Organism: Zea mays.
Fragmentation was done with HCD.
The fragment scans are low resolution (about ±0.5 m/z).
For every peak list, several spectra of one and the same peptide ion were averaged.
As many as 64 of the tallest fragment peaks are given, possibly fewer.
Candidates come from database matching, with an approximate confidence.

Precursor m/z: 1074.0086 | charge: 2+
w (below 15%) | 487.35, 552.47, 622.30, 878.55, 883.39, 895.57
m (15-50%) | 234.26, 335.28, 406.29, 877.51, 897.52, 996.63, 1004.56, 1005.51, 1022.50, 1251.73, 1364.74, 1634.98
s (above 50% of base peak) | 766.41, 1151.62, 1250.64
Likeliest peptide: PAEGGTGDVLVEQQTN(deam)GSATSK, probability 85%
Molecular formula: C87H143N25O38
Calculated mass: 2146.0026 Da
Intensity explained: 94%
Peak annotations: 1151.62 = y11; 1250.64 = y12; 766.41 = y8; 1022.50 = y10; 996.63 = b11; 1005.51 = y10-NH3; 897.52 = b10; 1364.74 = b14-NH3; 1251.73 = y12 13C; 1634.98 = y16; 877.51 = y9-NH3; 335.28 = y3; 234.26 = y2; 1004.56 = y10-H2O; 406.29 = y4; 878.55 = y9-NH3 13C; 552.47 = b7-H2O